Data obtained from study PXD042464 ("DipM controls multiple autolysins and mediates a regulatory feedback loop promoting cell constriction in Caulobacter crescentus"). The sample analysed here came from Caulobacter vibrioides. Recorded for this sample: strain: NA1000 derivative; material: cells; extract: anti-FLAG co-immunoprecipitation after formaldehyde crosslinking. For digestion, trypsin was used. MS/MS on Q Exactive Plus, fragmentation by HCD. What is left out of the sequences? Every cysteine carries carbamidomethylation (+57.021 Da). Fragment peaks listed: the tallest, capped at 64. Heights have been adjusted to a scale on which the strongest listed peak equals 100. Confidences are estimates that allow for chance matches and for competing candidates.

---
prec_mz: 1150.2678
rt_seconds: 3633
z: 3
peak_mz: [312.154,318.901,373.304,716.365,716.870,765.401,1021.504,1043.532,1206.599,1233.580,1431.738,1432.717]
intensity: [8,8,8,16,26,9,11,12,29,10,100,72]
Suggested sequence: KGLSDETLAQYPLAGGVFAVPVDVAGQPQHEVR (tentative, 60%) or other (tentative, 40%)
Measured neutral mass: 3447.782 Da
Fragment assignments:
y6+	765.401
y9+	1021.504
y13+	1431.738
y13++	716.365
b10+	1043.532
b11+	1206.599
int(PVD)	312.154
y13++ isotope	716.870